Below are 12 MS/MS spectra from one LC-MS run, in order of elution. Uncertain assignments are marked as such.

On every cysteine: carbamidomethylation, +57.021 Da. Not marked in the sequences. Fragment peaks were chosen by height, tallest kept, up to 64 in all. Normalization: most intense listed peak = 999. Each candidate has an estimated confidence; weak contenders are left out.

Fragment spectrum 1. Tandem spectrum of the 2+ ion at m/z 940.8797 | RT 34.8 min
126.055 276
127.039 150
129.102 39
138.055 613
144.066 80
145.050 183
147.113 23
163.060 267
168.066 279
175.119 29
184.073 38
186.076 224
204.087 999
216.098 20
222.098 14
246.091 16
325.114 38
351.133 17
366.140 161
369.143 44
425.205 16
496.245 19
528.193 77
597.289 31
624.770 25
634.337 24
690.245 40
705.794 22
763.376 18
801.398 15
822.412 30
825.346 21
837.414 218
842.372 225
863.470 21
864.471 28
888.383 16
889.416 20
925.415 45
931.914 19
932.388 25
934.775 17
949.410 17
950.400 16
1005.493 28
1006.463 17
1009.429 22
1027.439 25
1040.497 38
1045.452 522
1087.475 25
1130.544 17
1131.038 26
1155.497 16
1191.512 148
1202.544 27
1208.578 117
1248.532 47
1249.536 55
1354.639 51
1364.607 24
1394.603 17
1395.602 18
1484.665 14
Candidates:
#1 N(+1038.38)MTAYDK (90%)
Mods: an N-glycan of composition HexNAc2Hex3Fuc1 on N1 | Error: +3.0 ppm | Cleavages seen: 4 of 6 | Observed mass: 1879.745 Da
Peak identities: 129.102 y1-18 | 138.055 oxonium HexNAc fragment | 144.066 oxonium HexNAc fragment | 147.113 y1 | 168.066 oxonium HexNAc-2H2O | 186.076 oxonium HexNAc-H2O | 204.087 oxonium HexNAc | 246.091 b2 | 366.140 oxonium HexHexNAc | 425.205 y3 | 496.245 y4 | 528.193 oxonium Hex2HexNAc | 597.289 y5 | 624.770 Y2(2+) | 705.794 Y3(2+) | 842.372 Y0 | 1045.452 Y1 | 1191.512 Y1+Fuc | 1248.532 Y2 | 1249.536 Y2 13C | 1394.603 Y2+Fuc | 1395.602 Y2+Fuc 13C

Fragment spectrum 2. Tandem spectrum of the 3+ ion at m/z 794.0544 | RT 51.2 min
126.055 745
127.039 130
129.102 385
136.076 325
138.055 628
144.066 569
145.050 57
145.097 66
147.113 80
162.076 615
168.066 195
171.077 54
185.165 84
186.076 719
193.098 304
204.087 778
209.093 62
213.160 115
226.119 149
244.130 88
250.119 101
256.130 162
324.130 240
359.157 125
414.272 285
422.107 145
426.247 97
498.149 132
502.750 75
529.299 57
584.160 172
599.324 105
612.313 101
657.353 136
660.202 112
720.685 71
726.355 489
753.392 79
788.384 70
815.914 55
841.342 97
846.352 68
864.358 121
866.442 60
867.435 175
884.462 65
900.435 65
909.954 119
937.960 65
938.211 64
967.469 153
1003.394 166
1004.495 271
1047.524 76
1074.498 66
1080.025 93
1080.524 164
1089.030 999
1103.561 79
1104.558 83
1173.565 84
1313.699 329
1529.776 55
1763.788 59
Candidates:
#1 DKDSTTSEPLVHNSHDGPLK with O-linked sugar of composition HexNAc1 (+203.079 Da); the site is not settled (90%)
Observed mass: 2379.141 Da
Peak identities: 129.102 y1-18 | 138.055 oxonium HexNAc fragment | 144.066 oxonium HexNAc fragment | 147.113 y1 | 168.066 oxonium HexNAc-2H2O | 171.077 b3-18(2+) | 185.165 int(LV-28) | 186.076 oxonium HexNAc-H2O | 204.087 oxonium HexNAc | 213.160 int(LV) | 226.119 b2-18 | 244.130 b2 | 359.157 b3 | 414.272 y4 | 502.750 y9(2+) | 529.299 y5 | 657.353 y12(2+) | 726.355 Y0(3+) | 753.392 y7 | 815.914 y15(2+) | 846.352 b8-18 | 864.358 b8 | 866.442 y16(2+) | 867.435 y8 | 909.954 y17(2+) | 967.469 y18(2+) | 1004.495 y9 | 1074.498 b10 | 1089.030 Y0(2+) | 1103.561 y10 | 1104.558 y10 13C | 1173.565 b11 | 1313.699 y12 | 1529.776 y14 | 1763.788 b16

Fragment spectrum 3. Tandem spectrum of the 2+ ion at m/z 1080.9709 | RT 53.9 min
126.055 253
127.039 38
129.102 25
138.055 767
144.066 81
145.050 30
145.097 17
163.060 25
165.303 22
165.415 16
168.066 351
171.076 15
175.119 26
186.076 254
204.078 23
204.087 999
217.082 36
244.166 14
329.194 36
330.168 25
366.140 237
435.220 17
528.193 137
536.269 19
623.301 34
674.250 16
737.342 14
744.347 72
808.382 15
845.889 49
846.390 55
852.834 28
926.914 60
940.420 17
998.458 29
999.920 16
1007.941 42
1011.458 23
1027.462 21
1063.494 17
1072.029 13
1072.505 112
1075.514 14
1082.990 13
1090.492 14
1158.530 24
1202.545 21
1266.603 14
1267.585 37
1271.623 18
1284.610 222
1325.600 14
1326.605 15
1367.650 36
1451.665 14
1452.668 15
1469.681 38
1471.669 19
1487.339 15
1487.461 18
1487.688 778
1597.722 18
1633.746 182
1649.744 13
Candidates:
#1 SELFAN(+876.32)STSSNK (90%)
Mods: an N-glycan of composition HexNAc2Hex2Fuc1 on N6 | Error: +2.6 ppm | Cleavages seen: 7 of 11 | Observed mass: 2159.927 Da
Peak identities: 129.102 y1-18 | 138.055 oxonium HexNAc fragment | 144.066 oxonium HexNAc fragment | 168.066 oxonium HexNAc-2H2O | 186.076 oxonium HexNAc-H2O | 204.087 oxonium HexNAc | 217.082 b2 | 330.168 b3 | 366.140 oxonium HexHexNAc | 435.220 y4 | 528.193 oxonium Hex2HexNAc | 536.269 y5 | 623.301 y6 | 737.342 y7 | 744.347 Y1(2+) | 808.382 y8 | 845.889 Y2(2+) | 846.390 Y2(2+) 13C | 926.914 Y3(2+) | 1007.941 Y4(2+) | 1284.610 Y0 | 1487.688 Y1 | 1633.746 Y1+Fuc

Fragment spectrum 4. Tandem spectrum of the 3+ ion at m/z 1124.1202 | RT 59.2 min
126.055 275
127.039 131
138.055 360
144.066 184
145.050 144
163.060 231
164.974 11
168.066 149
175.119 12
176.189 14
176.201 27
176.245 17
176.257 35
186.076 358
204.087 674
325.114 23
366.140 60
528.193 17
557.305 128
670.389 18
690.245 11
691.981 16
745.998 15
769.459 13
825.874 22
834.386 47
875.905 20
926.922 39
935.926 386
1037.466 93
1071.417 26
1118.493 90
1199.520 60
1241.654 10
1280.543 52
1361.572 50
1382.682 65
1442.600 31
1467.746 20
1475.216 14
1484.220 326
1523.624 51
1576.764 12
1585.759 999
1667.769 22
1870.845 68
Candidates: no confident match
Observed mass: 3369.339 Da

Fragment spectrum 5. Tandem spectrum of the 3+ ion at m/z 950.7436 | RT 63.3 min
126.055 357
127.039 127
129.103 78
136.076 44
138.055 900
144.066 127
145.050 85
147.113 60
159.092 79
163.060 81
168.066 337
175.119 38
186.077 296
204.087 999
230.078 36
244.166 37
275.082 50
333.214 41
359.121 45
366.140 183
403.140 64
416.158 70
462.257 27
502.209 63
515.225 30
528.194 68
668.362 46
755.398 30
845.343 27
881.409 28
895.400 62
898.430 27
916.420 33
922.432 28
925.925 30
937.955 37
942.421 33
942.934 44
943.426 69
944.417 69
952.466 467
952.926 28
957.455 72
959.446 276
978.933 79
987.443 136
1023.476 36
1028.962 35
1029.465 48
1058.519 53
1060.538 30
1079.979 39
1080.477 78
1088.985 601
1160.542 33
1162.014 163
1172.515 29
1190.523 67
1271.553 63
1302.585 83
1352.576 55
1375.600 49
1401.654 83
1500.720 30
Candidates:
#1 DNWVANNHTNSCVESVK + an N-glycan of composition HexNAc2Hex2Fuc1 (+876.322 Da) (site open) (90%)
Observed mass: 2849.209 Da
Peak identities: 129.103 y1-18 | 138.055 oxonium HexNAc fragment | 144.066 oxonium HexNAc fragment | 147.113 y1 | 159.092 immonium W | 168.066 oxonium HexNAc-2H2O | 186.077 oxonium HexNAc-H2O | 204.087 oxonium HexNAc | 230.078 b2 | 333.214 y3 | 366.140 oxonium HexHexNAc | 416.158 b3 | 462.257 y4 | 515.225 b4 | 528.194 oxonium Hex2HexNAc | 922.432 y8 | 987.443 Y0(2+) | 1023.476 y9 | 1088.985 Y1(2+) | 1160.542 y10 | 1162.014 Y1+Fuc(2+) | 1190.523 Y2(2+) | 1271.553 Y3(2+) | 1352.576 Y4(2+)

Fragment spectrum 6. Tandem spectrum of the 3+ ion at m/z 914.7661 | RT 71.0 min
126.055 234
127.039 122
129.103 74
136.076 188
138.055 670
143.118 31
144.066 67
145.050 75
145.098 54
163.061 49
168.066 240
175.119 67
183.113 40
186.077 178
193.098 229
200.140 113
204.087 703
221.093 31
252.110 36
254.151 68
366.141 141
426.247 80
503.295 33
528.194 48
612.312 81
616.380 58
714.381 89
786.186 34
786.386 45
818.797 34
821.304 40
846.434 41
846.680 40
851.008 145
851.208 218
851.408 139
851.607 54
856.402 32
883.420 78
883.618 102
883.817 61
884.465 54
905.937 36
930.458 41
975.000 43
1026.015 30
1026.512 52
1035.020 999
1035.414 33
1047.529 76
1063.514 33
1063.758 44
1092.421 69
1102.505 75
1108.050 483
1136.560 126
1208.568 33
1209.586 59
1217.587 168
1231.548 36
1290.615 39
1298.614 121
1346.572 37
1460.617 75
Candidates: no peptide assigned
Observed mass: 2741.276 Da

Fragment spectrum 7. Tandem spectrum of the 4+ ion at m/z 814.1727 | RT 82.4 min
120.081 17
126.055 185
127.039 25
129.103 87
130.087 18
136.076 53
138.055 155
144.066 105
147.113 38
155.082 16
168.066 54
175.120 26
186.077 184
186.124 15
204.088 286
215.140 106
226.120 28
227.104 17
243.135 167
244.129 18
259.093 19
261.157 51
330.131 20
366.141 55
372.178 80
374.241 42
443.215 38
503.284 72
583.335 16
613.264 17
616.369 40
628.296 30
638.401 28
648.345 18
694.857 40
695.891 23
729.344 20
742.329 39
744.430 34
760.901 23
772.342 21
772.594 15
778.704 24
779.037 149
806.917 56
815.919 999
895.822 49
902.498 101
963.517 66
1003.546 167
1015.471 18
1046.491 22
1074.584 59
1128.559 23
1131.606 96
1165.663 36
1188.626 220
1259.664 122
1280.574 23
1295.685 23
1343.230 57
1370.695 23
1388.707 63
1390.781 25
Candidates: unknown
Observed mass: 3252.662 Da

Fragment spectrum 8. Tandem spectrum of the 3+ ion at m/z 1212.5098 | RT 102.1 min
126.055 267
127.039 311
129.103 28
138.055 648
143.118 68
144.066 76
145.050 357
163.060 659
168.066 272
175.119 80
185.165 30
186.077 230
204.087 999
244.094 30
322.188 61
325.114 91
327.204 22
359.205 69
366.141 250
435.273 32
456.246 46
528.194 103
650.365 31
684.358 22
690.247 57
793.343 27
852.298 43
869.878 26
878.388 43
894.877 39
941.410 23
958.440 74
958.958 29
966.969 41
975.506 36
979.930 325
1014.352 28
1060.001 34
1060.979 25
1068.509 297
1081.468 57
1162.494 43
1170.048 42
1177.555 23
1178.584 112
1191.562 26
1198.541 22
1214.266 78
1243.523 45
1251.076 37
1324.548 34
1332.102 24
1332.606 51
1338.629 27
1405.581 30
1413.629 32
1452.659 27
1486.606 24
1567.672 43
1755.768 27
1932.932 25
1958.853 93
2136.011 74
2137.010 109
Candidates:
#1 VINELDNCPN(+1702.58)NSQIFR (90%)
Mods: an N-glycan of composition HexNAc2Hex8 on N10 | Error: +2.8 ppm | Cleavages seen: 8 of 15 | Observed mass: 3634.508 Da
Peak identities: 138.055 oxonium HexNAc fragment | 144.066 oxonium HexNAc fragment | 168.066 oxonium HexNAc-2H2O | 175.119 y1 | 185.165 a2 | 186.077 oxonium HexNAc-H2O | 204.087 oxonium HexNAc | 244.094 int(NE) | 322.188 y2 | 327.204 b3 | 366.141 oxonium HexHexNAc | 435.273 y3 | 456.246 b4 | 528.194 oxonium Hex2HexNAc | 650.365 y5 | 684.358 b6 | 941.410 b8-17 | 958.440 b8 | 966.969 Y0(2+) | 975.506 y8 | 1068.509 Y1(2+) | 1170.048 Y2(2+) | 1251.076 Y3(2+) | 1332.102 Y4(2+) | 1332.606 Y4(2+) 13C | 1932.932 Y0 | 2136.011 Y1 | 2137.010 Y1 13C

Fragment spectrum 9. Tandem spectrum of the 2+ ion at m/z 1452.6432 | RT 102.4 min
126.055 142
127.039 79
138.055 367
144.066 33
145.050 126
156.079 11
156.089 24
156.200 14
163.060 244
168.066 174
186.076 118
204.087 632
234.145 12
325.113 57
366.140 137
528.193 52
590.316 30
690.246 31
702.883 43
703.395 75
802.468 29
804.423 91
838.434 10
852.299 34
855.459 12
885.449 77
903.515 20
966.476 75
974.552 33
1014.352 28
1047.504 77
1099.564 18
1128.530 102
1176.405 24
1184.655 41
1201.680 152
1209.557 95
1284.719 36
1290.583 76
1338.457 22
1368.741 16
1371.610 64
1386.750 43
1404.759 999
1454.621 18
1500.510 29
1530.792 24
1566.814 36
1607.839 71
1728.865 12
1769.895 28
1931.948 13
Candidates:
#1 IN(+1702.58)ATVLNEISK (90%)
Mods: an N-glycan of composition HexNAc2Hex8 on N2 | Error: +6.6 ppm | Cleavages seen: 7 of 10 | Observed mass: 2903.272 Da
Peak identities: 138.055 oxonium HexNAc fragment | 144.066 oxonium HexNAc fragment | 168.066 oxonium HexNAc-2H2O | 186.076 oxonium HexNAc-H2O | 204.087 oxonium HexNAc | 234.145 y2 | 366.140 oxonium HexHexNAc | 528.193 oxonium Hex2HexNAc | 590.316 y5 | 702.883 Y1(2+) | 703.395 y6 | 802.468 y7 | 804.423 Y2(2+) | 838.434 b8-17 | 855.459 b8 | 885.449 Y3(2+) | 903.515 y8 | 966.476 Y4(2+) | 974.552 y9 | 1047.504 Y5(2+) | 1201.680 Y0 | 1404.759 Y1 | 1607.839 Y2 | 1769.895 Y3 | 1931.948 Y4

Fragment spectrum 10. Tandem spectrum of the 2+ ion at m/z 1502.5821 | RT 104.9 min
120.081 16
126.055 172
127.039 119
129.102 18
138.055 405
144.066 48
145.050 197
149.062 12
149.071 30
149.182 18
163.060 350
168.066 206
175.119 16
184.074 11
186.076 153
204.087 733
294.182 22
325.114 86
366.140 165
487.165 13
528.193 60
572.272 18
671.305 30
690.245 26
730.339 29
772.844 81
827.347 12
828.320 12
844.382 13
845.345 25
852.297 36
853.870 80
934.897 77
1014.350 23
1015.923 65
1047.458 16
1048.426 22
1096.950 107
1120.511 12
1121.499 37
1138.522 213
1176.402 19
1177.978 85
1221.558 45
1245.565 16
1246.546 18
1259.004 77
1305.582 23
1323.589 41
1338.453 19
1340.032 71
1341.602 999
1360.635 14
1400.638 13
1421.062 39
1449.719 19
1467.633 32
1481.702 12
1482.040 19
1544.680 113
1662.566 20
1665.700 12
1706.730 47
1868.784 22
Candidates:
#1 FFN(+1864.63)GTYDFK at M+1 (90%)
Mods: an N-glycan of composition HexNAc2Hex9 on N3 | Cleavages seen: 4 of 8 | Observed mass: 3003.150 Da (M+1 peak)
Peak identities: 120.081 immonium F | 129.102 y1-18 | 138.055 oxonium HexNAc fragment | 144.066 oxonium HexNAc fragment | 168.066 oxonium HexNAc-2H2O | 186.076 oxonium HexNAc-H2O | 204.087 oxonium HexNAc | 294.182 y2 | 366.140 oxonium HexHexNAc | 528.193 oxonium Hex2HexNAc | 572.272 y4 | 671.305 Y1(2+) | 730.339 y6 | 772.844 Y2(2+) | 828.320 b7-17 | 844.382 y7 | 845.345 b7 | 853.870 Y3(2+) | 934.897 Y4(2+) | 1015.923 Y5(2+) | 1138.522 Y0 | 1341.602 Y1 | 1544.680 Y2 | 1706.730 Y3 | 1868.784 Y4

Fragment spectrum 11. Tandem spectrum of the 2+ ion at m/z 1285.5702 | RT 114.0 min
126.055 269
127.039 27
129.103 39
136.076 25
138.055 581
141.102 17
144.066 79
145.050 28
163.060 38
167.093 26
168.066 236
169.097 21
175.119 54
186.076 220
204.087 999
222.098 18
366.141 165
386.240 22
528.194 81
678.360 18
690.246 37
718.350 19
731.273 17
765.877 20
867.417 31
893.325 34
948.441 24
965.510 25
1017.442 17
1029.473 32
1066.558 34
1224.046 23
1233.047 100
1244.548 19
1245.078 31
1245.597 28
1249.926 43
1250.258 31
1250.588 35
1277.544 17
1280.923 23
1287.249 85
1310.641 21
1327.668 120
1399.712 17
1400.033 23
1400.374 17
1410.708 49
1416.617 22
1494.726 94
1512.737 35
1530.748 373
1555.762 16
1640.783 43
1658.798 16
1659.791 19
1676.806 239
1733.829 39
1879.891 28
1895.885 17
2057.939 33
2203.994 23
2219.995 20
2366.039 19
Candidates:
#1 N(+1241.45)FTSSIQFVER at M+1 (90%)
Mods: an N-glycan of composition HexNAc3Hex3Fuc1 on N1 | Cleavages seen: 4 of 10 | Observed mass: 2569.126 Da (M+1 peak)
Peak identities: 138.055 oxonium HexNAc fragment | 144.066 oxonium HexNAc fragment | 168.066 oxonium HexNAc-2H2O | 175.119 y1 | 186.076 oxonium HexNAc-H2O | 204.087 oxonium HexNAc | 366.141 oxonium HexHexNAc | 528.194 oxonium Hex2HexNAc | 678.360 y5 | 765.877 Y1(2+) | 867.417 Y2(2+) | 948.441 Y3(2+) | 965.510 y8 | 1029.473 Y4(2+) | 1066.558 y9 | 1327.668 Y0 | 1530.748 Y1 | 1676.806 Y1+Fuc | 1733.829 Y2 | 1879.891 Y2+Fuc | 1895.885 Y3 | 2057.939 Y4 | 2219.995 Y5

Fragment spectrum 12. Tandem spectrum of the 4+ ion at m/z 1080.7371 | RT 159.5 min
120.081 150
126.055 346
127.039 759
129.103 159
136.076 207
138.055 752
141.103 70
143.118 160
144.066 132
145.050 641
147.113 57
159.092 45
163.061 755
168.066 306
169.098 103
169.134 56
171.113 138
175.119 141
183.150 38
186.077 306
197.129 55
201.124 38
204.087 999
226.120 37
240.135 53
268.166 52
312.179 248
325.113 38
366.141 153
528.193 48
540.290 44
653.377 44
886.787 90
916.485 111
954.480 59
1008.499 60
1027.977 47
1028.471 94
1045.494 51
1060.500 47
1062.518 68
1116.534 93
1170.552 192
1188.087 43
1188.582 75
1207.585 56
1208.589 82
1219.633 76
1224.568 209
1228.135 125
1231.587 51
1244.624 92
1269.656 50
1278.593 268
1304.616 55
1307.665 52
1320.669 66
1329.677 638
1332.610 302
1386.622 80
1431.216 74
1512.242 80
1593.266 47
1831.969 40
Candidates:
#1 VALGYGACHDLFVNATLLLDHR with an N-glycan of about 1865 Da, composition not settled (90%)
Observed mass: 4318.919 Da
Peak identities: 120.081 immonium F | 136.076 immonium Y | 138.055 oxonium HexNAc fragment | 143.118 a2 | 144.066 oxonium HexNAc fragment | 168.066 oxonium HexNAc-2H2O | 171.113 b2 | 175.119 y1 | 186.077 oxonium HexNAc-H2O | 204.087 oxonium HexNAc | 312.179 y2 | 366.141 oxonium HexHexNAc | 528.193 oxonium Hex2HexNAc | 540.290 y4 | 653.377 y5 | 886.787 Y1(3+) | 954.480 Y2(3+) | 1008.499 Y3(3+) | 1062.518 Y4(3+) | 1116.534 Y5(3+) | 1228.135 Y0(2+) | 1304.616 b12 | 1329.677 Y1(2+) | 1431.216 Y2(2+) | 1512.242 Y3(2+) | 1593.266 Y4(2+)

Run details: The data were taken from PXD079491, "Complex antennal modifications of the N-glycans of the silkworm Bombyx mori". The sample was prepared from Bombyx mori. Silkworm proteins, HILIC-enriched and trypsin-digested in solution (or gel bands in-gel digested), run on an Ultimate 3000 nano-HPLC with PepMap precolumn and a Q Exactive HF by LC-MS/MS. Sample conditions: extract: HILIC glycopeptide enrichment, trypsin in-solution digest. The enzyme used for digestion was trypsin. How were the spectra acquired? On Q Exactive HF, using HCD.